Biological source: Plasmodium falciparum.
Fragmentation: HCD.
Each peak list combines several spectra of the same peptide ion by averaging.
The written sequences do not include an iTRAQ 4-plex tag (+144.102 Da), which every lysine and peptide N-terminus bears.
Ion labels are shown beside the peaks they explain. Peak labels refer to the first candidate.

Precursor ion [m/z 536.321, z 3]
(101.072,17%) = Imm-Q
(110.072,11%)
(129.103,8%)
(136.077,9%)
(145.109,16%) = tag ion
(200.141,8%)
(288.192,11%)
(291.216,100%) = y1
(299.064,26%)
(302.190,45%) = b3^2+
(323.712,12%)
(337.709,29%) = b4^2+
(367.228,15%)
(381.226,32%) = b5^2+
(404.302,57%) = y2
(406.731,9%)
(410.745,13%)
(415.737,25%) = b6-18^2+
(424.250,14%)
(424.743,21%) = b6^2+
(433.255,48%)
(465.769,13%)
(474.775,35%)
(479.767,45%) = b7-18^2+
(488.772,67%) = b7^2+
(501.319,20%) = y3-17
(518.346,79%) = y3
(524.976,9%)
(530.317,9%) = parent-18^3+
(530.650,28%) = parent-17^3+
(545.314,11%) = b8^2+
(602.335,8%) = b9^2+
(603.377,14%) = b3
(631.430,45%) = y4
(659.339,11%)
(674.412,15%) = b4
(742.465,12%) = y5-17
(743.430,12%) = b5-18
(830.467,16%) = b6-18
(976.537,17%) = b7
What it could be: {"KGEASSQLNLK": "very strong"}
Share of listed intensity explained: 75%
Cleavages seen: 8 of 10